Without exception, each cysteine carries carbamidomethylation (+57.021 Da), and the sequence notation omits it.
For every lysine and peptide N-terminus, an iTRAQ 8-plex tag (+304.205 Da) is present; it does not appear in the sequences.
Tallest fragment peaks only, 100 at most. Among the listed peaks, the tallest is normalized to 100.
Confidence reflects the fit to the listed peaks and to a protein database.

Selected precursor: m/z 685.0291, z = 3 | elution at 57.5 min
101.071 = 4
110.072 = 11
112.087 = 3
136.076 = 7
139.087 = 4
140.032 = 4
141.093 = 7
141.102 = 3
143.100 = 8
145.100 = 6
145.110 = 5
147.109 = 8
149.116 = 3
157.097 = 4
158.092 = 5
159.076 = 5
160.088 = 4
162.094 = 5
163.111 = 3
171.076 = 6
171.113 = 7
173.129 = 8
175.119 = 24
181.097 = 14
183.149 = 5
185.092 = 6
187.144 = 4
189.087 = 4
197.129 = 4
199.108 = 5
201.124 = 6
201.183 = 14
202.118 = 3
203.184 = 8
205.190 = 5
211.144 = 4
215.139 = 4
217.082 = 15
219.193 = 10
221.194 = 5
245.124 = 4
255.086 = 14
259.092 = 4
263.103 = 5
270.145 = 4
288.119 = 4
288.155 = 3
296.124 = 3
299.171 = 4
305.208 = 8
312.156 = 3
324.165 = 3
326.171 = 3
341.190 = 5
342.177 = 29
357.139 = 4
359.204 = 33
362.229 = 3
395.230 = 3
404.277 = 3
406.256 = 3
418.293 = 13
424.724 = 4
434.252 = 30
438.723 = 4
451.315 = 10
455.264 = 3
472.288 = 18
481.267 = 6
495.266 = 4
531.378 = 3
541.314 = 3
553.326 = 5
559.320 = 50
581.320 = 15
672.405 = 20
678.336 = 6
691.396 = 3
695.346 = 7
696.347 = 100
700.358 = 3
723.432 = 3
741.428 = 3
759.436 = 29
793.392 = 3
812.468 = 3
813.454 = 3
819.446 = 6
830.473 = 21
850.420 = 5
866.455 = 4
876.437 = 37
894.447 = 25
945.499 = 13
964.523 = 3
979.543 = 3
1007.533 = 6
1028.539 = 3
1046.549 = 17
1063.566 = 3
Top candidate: EFDPTITDASLSLPSR
Estimated probability: 99%
Mods: only the fixed ones; Elemental formula: C83[13C]7H145N22[15N]O31; Calculated mass: 2052.0682 Da; Error: -1.3 ppm; Explained intensity: 70%; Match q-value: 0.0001; Organism: Homo sapiens; Residues whose order the peaks leave open: P4-T5, P14-S15
Annotation: 696.347 b3, 559.320 y5, 876.437 b5-H2O, 359.204 y3, 434.252 b1, 342.177 y3-NH3, 759.436 y7, 894.447 b5, 175.119 y1, 830.473 y8, 672.405 y6, 472.288 y4, 1046.549 y10, 581.320 b2, 217.082 internal TD, 181.097 internal PT-H2O, 945.499 y9, 173.129 internal SL-CO, 171.113 internal PT-CO, 1007.533 b6, 678.336 b3-H2O, 185.092 internal PS, 201.124 internal SL, 263.103 internal FD, 553.326 a2, 199.108 internal PT, 341.190 y3-H2O, 158.092 y1-NH3, 183.149 internal LP-CO, 159.076 internal AS, 245.124 y2-NH3, 215.139 internal TI, 197.129 internal TI-H2O, 270.145 internal SLS-H2O, 187.144 internal TI-CO, 189.087 internal TD-CO, 866.455 a5, 211.144 internal LP, 157.097 internal PS-CO, 288.119 internal TDA, 406.256 a1, 455.264 y4-NH3, 812.468 y8-H2O, 813.454 y8-NH3, 541.314 y5-H2O, 288.155 internal SLS, 741.428 y7-H2O, 1028.539 y10-H2O, 112.087 R-NH3 immonium, 979.543 a6

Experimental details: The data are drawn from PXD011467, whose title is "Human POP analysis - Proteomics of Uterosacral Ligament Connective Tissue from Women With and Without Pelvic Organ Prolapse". Material from Homo sapiens was analysed. Sample conditions: material: uterosacral ligament connective tissue. Digestion was done with trypsin. Instrument of acquisition: Q Exactive.